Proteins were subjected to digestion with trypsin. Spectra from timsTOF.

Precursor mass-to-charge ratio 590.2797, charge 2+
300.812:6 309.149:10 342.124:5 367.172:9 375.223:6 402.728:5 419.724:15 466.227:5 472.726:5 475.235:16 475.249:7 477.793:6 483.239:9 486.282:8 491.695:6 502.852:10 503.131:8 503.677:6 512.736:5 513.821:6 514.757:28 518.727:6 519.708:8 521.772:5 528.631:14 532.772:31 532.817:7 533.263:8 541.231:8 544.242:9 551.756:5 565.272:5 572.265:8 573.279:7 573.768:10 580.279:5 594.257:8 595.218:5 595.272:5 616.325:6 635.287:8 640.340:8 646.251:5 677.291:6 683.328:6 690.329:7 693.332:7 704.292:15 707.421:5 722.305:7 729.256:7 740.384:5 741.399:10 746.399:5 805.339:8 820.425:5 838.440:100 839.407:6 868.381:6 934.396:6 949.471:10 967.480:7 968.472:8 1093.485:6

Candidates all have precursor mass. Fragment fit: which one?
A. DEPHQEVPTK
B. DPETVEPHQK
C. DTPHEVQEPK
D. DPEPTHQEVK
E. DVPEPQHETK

Result: D, DPEPTHQEVK.

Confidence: 0.99
What each peak is:
- 342.124: b3
- 367.172: int(THQ)
- 375.223: y3
- 419.724: y7^2+
- 475.235: y8-H2O^2+
- 532.772: y9^2+
- 640.340: y5
- 677.291: b6
- 741.399: y6
- 805.339: b7
- 820.425: y7-H2O
- 838.440: y7
- 934.396: b8
- 949.471: y8-H2O
- 967.480: y8